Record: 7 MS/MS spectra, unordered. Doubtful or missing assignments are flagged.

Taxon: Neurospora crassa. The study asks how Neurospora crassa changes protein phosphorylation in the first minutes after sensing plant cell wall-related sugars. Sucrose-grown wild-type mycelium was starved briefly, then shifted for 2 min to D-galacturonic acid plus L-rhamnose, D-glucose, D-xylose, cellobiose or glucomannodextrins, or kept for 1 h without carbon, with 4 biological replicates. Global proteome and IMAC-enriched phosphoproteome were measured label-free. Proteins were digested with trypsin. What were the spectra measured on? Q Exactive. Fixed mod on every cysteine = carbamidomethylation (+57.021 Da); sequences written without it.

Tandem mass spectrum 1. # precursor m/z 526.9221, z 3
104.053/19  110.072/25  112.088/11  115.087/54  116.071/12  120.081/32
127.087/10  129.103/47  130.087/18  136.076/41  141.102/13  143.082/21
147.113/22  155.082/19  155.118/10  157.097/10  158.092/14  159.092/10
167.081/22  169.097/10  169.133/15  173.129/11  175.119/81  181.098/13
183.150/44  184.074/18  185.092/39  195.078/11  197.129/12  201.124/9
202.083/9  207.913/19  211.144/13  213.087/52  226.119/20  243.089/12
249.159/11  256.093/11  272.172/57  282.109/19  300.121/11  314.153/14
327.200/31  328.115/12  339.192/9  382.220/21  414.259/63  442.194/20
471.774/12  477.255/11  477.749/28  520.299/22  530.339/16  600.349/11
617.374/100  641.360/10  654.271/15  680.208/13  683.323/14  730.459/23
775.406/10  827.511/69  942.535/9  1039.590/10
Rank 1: AAT[+79.9663]TDPDPISNIKR
Chance of being right: 70%
Alternatives: AATT[+79.9663]DPDPISNIKR, 30%
Protein match: Tat pathway signal sequence (NCU06980, Q7SAH0)
Location: 1176-1189
Species: Neurospora crassa
Fragment annotation for the first candidate:
104.053/19 [unassigned]  110.072/25 [unassigned]  112.088/11 [immonium R-NH3]  115.087/54 [a2]  116.071/12 [unassigned]  120.081/32 [unassigned]
127.087/10 [unassigned]  129.103/47 [unassigned]  130.087/18 [unassigned]  136.076/41 [unassigned]  141.102/13 [unassigned]  143.082/21 [b2]
147.113/22 [unassigned]  155.082/19 [unassigned]  155.118/10 [unassigned]  157.097/10 [unassigned]  158.092/14 [y1-NH3]  159.092/10 [unassigned]
167.081/22 [unassigned]  169.097/10 [unassigned]  169.133/15 [unassigned]  173.129/11 [unassigned]  175.119/81 [y1]  181.098/13 [unassigned]
183.150/44 [unassigned]  184.074/18 [unassigned]  185.092/39 [unassigned]  195.078/11 [unassigned]  197.129/12 [unassigned]  201.124/9 [unassigned]
202.083/9 [unassigned]  207.913/19 [unassigned]  211.144/13 [unassigned]  213.087/52 [unassigned]  226.119/20 [b3-H3PO4]  243.089/12 [unassigned]
249.159/11 [unassigned]  256.093/11 [unassigned]  272.172/57 [unassigned]  282.109/19 [unassigned]  300.121/11 [unassigned]  314.153/14 [unassigned]
327.200/31 [unassigned]  328.115/12 [int(DPD)]  339.192/9 [unassigned]  382.220/21 [unassigned]  414.259/63 [y7(2+)]  442.194/20 [b5-H3PO4]
471.774/12 [y8(2+)]  477.255/11 [unassigned]  477.749/28 [unassigned]  520.299/22 [y9(2+)]  530.339/16 [y4]  600.349/11 [y5-NH3]
617.374/100 [y5]  641.360/10 [unassigned]  654.271/15 [b7-H3PO4]  680.208/13 [unassigned]  683.323/14 [unassigned]  730.459/23 [y6]
775.406/10 [unassigned]  827.511/69 [y7]  942.535/9 [y8]  1039.590/10 [y9]

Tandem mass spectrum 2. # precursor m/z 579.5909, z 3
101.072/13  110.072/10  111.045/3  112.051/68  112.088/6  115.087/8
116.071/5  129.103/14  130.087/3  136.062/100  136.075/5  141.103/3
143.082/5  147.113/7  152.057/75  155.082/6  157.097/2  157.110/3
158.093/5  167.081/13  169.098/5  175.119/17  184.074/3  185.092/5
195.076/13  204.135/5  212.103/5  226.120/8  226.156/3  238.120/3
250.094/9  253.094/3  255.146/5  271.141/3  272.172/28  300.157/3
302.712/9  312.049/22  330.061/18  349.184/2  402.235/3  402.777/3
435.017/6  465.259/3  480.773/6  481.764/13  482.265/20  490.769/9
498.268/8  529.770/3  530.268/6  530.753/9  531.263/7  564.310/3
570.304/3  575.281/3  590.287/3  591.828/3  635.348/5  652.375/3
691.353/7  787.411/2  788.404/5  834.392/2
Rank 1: TSS[+79.9663]PDRQPPTGPSSSR
Chance of being right: 55%
Alternatives: TS[+79.9663]SPDRQPPTGPSSSR, 20%; T[+79.9663]SSPDRQPPTGPSSSR, 10%
Protein match: THO complex subunit 2 (NCU07002, Q7SAE9)
Location: 2055-2070
Species: Neurospora crassa
Fragment annotation for the first candidate:
101.072/13 [immonium Q]  110.072/10 [unassigned]  111.045/3 [unassigned]  112.051/68 [unassigned]  112.088/6 [immonium R-NH3]  115.087/8 [unassigned]
116.071/5 [unassigned]  129.103/14 [unassigned]  130.087/3 [unassigned]  136.062/100 [unassigned]  136.075/5 [unassigned]  141.103/3 [unassigned]
143.082/5 [unassigned]  147.113/7 [unassigned]  152.057/75 [unassigned]  155.082/6 [unassigned]  157.097/2 [unassigned]  157.110/3 [y1-H2O]
158.093/5 [y1-NH3]  167.081/13 [unassigned]  169.098/5 [unassigned]  175.119/17 [y1]  184.074/3 [unassigned]  185.092/5 [unassigned]
195.076/13 [unassigned]  204.135/5 [unassigned]  212.103/5 [unassigned]  226.120/8 [unassigned]  226.156/3 [unassigned]  238.120/3 [unassigned]
250.094/9 [unassigned]  253.094/3 [unassigned]  255.146/5 [unassigned]  271.141/3 [unassigned]  272.172/28 [unassigned]  300.157/3 [unassigned]
302.712/9 [unassigned]  312.049/22 [unassigned]  330.061/18 [unassigned]  349.184/2 [y3]  402.235/3 [unassigned]  402.777/3 [unassigned]
435.017/6 [unassigned]  465.259/3 [unassigned]  480.773/6 [unassigned]  481.764/13 [unassigned]  482.265/20 [unassigned]  490.769/9 [unassigned]
498.268/8 [unassigned]  529.770/3 [unassigned]  530.268/6 [unassigned]  530.753/9 [unassigned]  531.263/7 [unassigned]  564.310/3 [unassigned]
570.304/3 [unassigned]  575.281/3 [unassigned]  590.287/3 [y6]  591.828/3 [unassigned]  635.348/5 [unassigned]  652.375/3 [unassigned]
691.353/7 [y13(2+)]  787.411/2 [unassigned]  788.404/5 [y8]  834.392/2 [unassigned]

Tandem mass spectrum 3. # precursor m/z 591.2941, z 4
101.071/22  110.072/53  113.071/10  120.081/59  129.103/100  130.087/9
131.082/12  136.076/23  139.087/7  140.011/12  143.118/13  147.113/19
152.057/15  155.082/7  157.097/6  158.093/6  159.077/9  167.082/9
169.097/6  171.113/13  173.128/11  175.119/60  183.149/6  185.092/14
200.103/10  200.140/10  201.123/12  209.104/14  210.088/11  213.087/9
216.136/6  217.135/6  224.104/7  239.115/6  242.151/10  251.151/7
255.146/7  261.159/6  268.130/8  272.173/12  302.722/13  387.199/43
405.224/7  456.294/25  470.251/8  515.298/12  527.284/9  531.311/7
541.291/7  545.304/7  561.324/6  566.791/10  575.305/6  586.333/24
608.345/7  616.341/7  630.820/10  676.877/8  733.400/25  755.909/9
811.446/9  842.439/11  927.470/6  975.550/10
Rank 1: ASS[+79.9663]PTSLQASHLQQLFAKPDR
Chance of being right: 55%
Alternatives: ASSPTS[+79.9663]LQASHLQQLFAKPDR, 20%; ASSPT[+79.9663]SLQASHLQQLFAKPDR, 10%
Protein match: DUF1168-domain-containing protein (NCU01844, Q1K568)
Location: 26-46
Species: Neurospora crassa
Fragment annotation for the first candidate:
101.071/22 [immonium Q]  110.072/53 [immonium H]  113.071/10 [unassigned]  120.081/59 [immonium F]  129.103/100 [unassigned]  130.087/9 [unassigned]
131.082/12 [a2]  136.076/23 [unassigned]  139.087/7 [unassigned]  140.011/12 [unassigned]  143.118/13 [unassigned]  147.113/19 [unassigned]
152.057/15 [unassigned]  155.082/7 [unassigned]  157.097/6 [unassigned]  158.093/6 [y1-NH3]  159.077/9 [b2]  167.082/9 [unassigned]
169.097/6 [unassigned]  171.113/13 [unassigned]  173.128/11 [unassigned]  175.119/60 [y1]  183.149/6 [unassigned]  185.092/14 [unassigned]
200.103/10 [unassigned]  200.140/10 [unassigned]  201.123/12 [unassigned]  209.104/14 [unassigned]  210.088/11 [unassigned]  213.087/9 [unassigned]
216.136/6 [unassigned]  217.135/6 [unassigned]  224.104/7 [unassigned]  239.115/6 [unassigned]  242.151/10 [unassigned]  251.151/7 [unassigned]
255.146/7 [unassigned]  261.159/6 [unassigned]  268.130/8 [unassigned]  272.173/12 [unassigned]  302.722/13 [unassigned]  387.199/43 [y3]
405.224/7 [unassigned]  456.294/25 [unassigned]  470.251/8 [unassigned]  515.298/12 [y4]  527.284/9 [int(PTSLQ)]  531.311/7 [unassigned]
541.291/7 [unassigned]  545.304/7 [unassigned]  561.324/6 [unassigned]  566.791/10 [unassigned]  575.305/6 [unassigned]  586.333/24 [y5]
608.345/7 [y10(2+)]  616.341/7 [unassigned]  630.820/10 [unassigned]  676.877/8 [y11(2+)]  733.400/25 [y6]  755.909/9 [y13(2+)]
811.446/9 [unassigned]  842.439/11 [unassigned]  927.470/6 [unassigned]  975.550/10 [unassigned]

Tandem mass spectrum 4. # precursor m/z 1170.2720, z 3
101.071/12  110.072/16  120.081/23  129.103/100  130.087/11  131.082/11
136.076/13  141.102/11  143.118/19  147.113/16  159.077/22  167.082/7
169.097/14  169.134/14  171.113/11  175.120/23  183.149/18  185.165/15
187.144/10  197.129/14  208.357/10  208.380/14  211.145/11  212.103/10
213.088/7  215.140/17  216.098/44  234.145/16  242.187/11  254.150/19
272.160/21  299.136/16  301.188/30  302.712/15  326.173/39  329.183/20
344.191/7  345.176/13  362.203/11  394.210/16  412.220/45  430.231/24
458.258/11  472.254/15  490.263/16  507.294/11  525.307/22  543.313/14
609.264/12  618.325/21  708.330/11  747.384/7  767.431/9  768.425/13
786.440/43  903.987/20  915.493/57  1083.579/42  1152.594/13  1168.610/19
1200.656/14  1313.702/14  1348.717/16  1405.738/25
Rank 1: SAGITIKDPNGNPLDLSAIKGPVS[+79.9663]PAPSIQQQSK
Chance of being right: 99%
Modifications: phosphorylation on S24
Monoisotopic mass: 3507.7974 Da
Precursor error: -0.9 ppm
Explained intensity: 79%
Protein match: MIF4G domain-containing protein (NCU07868, U9WGE0)
Location: 551-584
Species: Neurospora crassa
Fragment annotation:
101.071/12 [immonium Q]  110.072/16 [unassigned]  120.081/23 [unassigned]  129.103/100 [y1-H2O]  130.087/11 [y1-NH3]  131.082/11 [a2]
136.076/13 [unassigned]  141.102/11 [int(PA-CO)]  143.118/19 [int(GI-CO)]  147.113/16 [y1]  159.077/22 [b2]  167.082/7 [unassigned]
169.097/14 [int(PA)]  169.134/14 [int(PV-CO)]  171.113/11 [int(GI)]  175.120/23 [unassigned]  183.149/18 [int(PL-CO)]  185.165/15 [unassigned]
187.144/10 [int(IT-CO)]  197.129/14 [int(PV)]  208.357/10 [unassigned]  208.380/14 [unassigned]  211.145/11 [int(PL)]  212.103/10 [int(PN)]
213.088/7 [int(DP)]  215.140/17 [int(IT)]  216.098/44 [b3]  234.145/16 [y2]  242.187/11 [int(IK)]  254.150/19 [int(GPV)]
272.160/21 [int(GIT)]  299.136/16 [unassigned]  301.188/30 [a4]  302.712/15 [unassigned]  326.173/39 [int(PLD)]  329.183/20 [b4]
344.191/7 [y3-H2O]  345.176/13 [y3-NH3]  362.203/11 [y3]  394.210/16 [unassigned]  412.220/45 [b5-H2O]  430.231/24 [b5]
458.258/11 [unassigned]  472.254/15 [y4-H2O]  490.263/16 [y4]  507.294/11 [unassigned]  525.307/22 [b6-H2O]  543.313/14 [b6]
609.264/12 [unassigned]  618.325/21 [y5]  708.330/11 [unassigned]  747.384/7 [b15(2+)]  767.431/9 [y15-H3PO4(2+)]  768.425/13 [b8-H2O]
786.440/43 [b8]  903.987/20 [unassigned]  915.493/57 [y8]  1083.579/42 [y10]  1152.594/13 [y11-H3PO4]  1168.610/19 [b12]
1200.656/14 [unassigned]  1313.702/14 [unassigned]  1348.717/16 [y13-H3PO4]  1405.738/25 [y14-H3PO4]

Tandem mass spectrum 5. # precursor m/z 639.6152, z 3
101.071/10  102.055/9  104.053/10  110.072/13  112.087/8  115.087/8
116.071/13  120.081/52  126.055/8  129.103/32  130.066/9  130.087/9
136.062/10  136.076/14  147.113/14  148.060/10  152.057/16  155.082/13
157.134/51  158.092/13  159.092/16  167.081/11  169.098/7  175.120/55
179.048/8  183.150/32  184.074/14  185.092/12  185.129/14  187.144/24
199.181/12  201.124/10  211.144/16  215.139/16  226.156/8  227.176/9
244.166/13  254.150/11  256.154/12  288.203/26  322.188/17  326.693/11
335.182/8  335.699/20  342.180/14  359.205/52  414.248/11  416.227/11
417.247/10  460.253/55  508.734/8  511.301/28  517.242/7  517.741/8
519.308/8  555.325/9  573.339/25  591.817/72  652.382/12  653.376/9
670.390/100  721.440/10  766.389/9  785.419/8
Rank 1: ALS[+79.9663]HKS[+79.9663]SFNDPLTPSR
Chance of being right: 40%
Alternatives: ALS[+79.9663]HKSS[+79.9663]FNDPLTPSR, 40%; ALSHKS[+79.9663]S[+79.9663]FNDPLTPSR, 15%
Protein match: Uncharacterized protein (NCU01277, Q7S7B5)
Location: 34-49
Species: Neurospora crassa
Fragment annotation for the first candidate:
101.071/10 [unassigned]  102.055/9 [unassigned]  104.053/10 [unassigned]  110.072/13 [immonium H]  112.087/8 [immonium R-NH3]  115.087/8 [unassigned]
116.071/13 [unassigned]  120.081/52 [immonium F]  126.055/8 [unassigned]  129.103/32 [unassigned]  130.066/9 [unassigned]  130.087/9 [unassigned]
136.062/10 [unassigned]  136.076/14 [unassigned]  147.113/14 [unassigned]  148.060/10 [unassigned]  152.057/16 [unassigned]  155.082/13 [unassigned]
157.134/51 [a2]  158.092/13 [y1-NH3]  159.092/16 [unassigned]  167.081/11 [int(PS-H2O)]  169.098/7 [unassigned]  175.120/55 [y1]
179.048/8 [unassigned]  183.150/32 [int(PL-CO)]  184.074/14 [unassigned]  185.092/12 [int(PS)]  185.129/14 [b2]  187.144/24 [int(LT-CO)]
199.181/12 [unassigned]  201.124/10 [unassigned]  211.144/16 [int(PL)]  215.139/16 [int(LT)]  226.156/8 [unassigned]  227.176/9 [unassigned]
244.166/13 [unassigned]  254.150/11 [b3-H3PO4]  256.154/12 [unassigned]  288.203/26 [unassigned]  322.188/17 [unassigned]  326.693/11 [y6-H2O(2+)]
335.182/8 [unassigned]  335.699/20 [y6(2+)]  342.180/14 [y3-NH3]  359.205/52 [y3]  414.248/11 [unassigned]  416.227/11 [unassigned]
417.247/10 [unassigned]  460.253/55 [y4]  508.734/8 [unassigned]  511.301/28 [unassigned]  517.242/7 [unassigned]  517.741/8 [unassigned]
519.308/8 [b5-H3PO4]  555.325/9 [y5-H2O]  573.339/25 [y5]  591.817/72 [unassigned]  652.382/12 [y6-H2O]  653.376/9 [unassigned]
670.390/100 [y6]  721.440/10 [unassigned]  766.389/9 [unassigned]  785.419/8 [y7]

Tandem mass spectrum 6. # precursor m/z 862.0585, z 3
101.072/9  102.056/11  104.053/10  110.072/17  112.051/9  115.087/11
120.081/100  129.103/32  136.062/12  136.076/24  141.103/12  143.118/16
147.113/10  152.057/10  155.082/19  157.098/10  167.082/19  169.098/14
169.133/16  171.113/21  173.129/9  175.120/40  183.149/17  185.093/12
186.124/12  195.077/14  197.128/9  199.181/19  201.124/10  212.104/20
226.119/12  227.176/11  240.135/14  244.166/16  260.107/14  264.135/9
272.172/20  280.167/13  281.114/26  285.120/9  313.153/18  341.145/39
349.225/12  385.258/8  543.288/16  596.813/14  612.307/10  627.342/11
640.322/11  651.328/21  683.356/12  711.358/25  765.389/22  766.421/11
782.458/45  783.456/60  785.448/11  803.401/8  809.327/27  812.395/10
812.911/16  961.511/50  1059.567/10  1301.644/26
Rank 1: AASGRGS[+79.9663]AAPS[+79.9663]PIPGGEPVGYAEGLR
Chance of being right: 30%
Alternatives: AAS[+79.9663]GRGSAAPS[+79.9663]PIPGGEPVGYAEGLR, 25%
Fragment annotation for the first candidate:
101.072/9 [unassigned]  102.056/11 [immonium E]  104.053/10 [unassigned]  110.072/17 [unassigned]  112.051/9 [unassigned]  115.087/11 [a2]
120.081/100 [unassigned]  129.103/32 [unassigned]  136.062/12 [unassigned]  136.076/24 [immonium Y]  141.103/12 [unassigned]  143.118/16 [unassigned]
147.113/10 [unassigned]  152.057/10 [unassigned]  155.082/19 [unassigned]  157.098/10 [unassigned]  167.082/19 [unassigned]  169.098/14 [unassigned]
169.133/16 [unassigned]  171.113/21 [unassigned]  173.129/9 [unassigned]  175.120/40 [y1]  183.149/17 [unassigned]  185.093/12 [unassigned]
186.124/12 [unassigned]  195.077/14 [unassigned]  197.128/9 [unassigned]  199.181/19 [unassigned]  201.124/10 [unassigned]  212.104/20 [b3-H2O]
226.119/12 [unassigned]  227.176/11 [unassigned]  240.135/14 [int(AAP)]  244.166/16 [unassigned]  260.107/14 [unassigned]  264.135/9 [unassigned]
272.172/20 [unassigned]  280.167/13 [unassigned]  281.114/26 [unassigned]  285.120/9 [unassigned]  313.153/18 [unassigned]  341.145/39 [int(PGGE)]
349.225/12 [unassigned]  385.258/8 [unassigned]  543.288/16 [unassigned]  596.813/14 [unassigned]  612.307/10 [unassigned]  627.342/11 [unassigned]
640.322/11 [b8-H3PO4]  651.328/21 [y13(2+)]  683.356/12 [unassigned]  711.358/25 [b9-H3PO4]  765.389/22 [y7]  766.421/11 [unassigned]
782.458/45 [unassigned]  783.456/60 [unassigned]  785.448/11 [unassigned]  803.401/8 [unassigned]  809.327/27 [b9]  812.395/10 [unassigned]
812.911/16 [unassigned]  961.511/50 [y9]  1059.567/10 [unassigned]  1301.644/26 [y13]

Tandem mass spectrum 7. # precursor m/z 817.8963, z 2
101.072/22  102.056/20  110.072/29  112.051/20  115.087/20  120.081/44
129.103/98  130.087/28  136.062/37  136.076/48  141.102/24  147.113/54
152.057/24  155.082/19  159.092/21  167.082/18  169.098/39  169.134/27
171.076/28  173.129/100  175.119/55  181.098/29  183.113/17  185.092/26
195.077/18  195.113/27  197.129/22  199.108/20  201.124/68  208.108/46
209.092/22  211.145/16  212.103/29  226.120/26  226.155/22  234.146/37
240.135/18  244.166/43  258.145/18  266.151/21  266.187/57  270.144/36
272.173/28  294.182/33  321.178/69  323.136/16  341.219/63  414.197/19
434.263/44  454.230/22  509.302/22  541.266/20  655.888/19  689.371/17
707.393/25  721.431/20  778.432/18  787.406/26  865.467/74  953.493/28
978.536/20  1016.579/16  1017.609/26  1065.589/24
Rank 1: SLS[+79.9663]TTSISASSVISSK
Chance of being right: 60%
Alternatives: SLST[+79.9663]TSISASSVISSK, 20%; SLSTT[+79.9663]SISASSVISSK, 10%
Protein match: DUF1765-domain-containing protein (NCU08597, Q7SCN1)
Location: 423-438
Species: Neurospora crassa
Fragment annotation for the first candidate:
101.072/22 [unassigned]  102.056/20 [unassigned]  110.072/29 [unassigned]  112.051/20 [unassigned]  115.087/20 [unassigned]  120.081/44 [unassigned]
129.103/98 [y1-H2O]  130.087/28 [y1-NH3]  136.062/37 [unassigned]  136.076/48 [unassigned]  141.102/24 [unassigned]  147.113/54 [y1]
152.057/24 [unassigned]  155.082/19 [unassigned]  159.092/21 [unassigned]  167.082/18 [unassigned]  169.098/39 [unassigned]  169.134/27 [unassigned]
171.076/28 [unassigned]  173.129/100 [a2]  175.119/55 [unassigned]  181.098/29 [unassigned]  183.113/17 [b2-H2O]  185.092/26 [unassigned]
195.077/18 [unassigned]  195.113/27 [unassigned]  197.129/22 [unassigned]  199.108/20 [unassigned]  201.124/68 [b2]  208.108/46 [unassigned]
209.092/22 [unassigned]  211.145/16 [unassigned]  212.103/29 [unassigned]  226.120/26 [unassigned]  226.155/22 [unassigned]  234.146/37 [y2]
240.135/18 [unassigned]  244.166/43 [unassigned]  258.145/18 [unassigned]  266.151/21 [unassigned]  266.187/57 [unassigned]  270.144/36 [b3-H3PO4]
272.173/28 [unassigned]  294.182/33 [unassigned]  321.178/69 [y3]  323.136/16 [unassigned]  341.219/63 [unassigned]  414.197/19 [unassigned]
434.263/44 [y4]  454.230/22 [unassigned]  509.302/22 [unassigned]  541.266/20 [unassigned]  655.888/19 [unassigned]  689.371/17 [unassigned]
707.393/25 [y7]  721.431/20 [unassigned]  778.432/18 [y8]  787.406/26 [unassigned]  865.467/74 [y9]  953.493/28 [unassigned]
978.536/20 [unassigned]  1016.579/16 [unassigned]  1017.609/26 [unassigned]  1065.589/24 [y11]